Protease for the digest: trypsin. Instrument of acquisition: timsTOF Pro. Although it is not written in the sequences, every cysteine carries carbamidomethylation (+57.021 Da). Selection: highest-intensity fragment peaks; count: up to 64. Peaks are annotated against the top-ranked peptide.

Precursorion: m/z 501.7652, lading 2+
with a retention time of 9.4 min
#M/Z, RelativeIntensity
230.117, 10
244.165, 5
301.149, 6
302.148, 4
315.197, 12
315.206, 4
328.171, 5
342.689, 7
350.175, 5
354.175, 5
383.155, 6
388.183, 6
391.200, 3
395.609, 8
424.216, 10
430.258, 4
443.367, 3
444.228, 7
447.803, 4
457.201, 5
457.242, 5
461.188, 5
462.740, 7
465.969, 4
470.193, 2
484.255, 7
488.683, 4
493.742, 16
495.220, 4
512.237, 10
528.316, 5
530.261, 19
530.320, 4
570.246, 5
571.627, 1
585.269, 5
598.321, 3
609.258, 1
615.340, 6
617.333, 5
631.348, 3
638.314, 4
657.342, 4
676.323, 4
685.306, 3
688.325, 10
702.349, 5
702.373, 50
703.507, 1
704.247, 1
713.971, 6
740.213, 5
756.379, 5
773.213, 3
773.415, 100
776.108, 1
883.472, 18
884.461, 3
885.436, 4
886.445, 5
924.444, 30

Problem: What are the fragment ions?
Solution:
244.165,y2 +PK
315.206,y3 +A
528.316,y5 +VN
615.340,y6 +S
702.373,y7 +S
773.415,y8 +A
230.117,b2 +TQ
301.149,b3 +A
388.183,b4 +S
688.325,b7 +SVN
598.321,y6-NH3
342.689,y7-H2O²⁺
756.379,y8-NH3
883.472,y9-H2O
884.461,y9-NH3
457.201,b5-H2O

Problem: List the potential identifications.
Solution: TQASSVNAPK [0.99]

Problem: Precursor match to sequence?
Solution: With a calculated m/z of 501.7644, the error comes to +1.7 ppm.

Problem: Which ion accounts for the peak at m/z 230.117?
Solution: m/z 230.117 is due to b2, that is, the first 2 residues (TQ), charge 1+.

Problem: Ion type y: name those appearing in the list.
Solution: y2, y3, y5, y6, y7 and y8.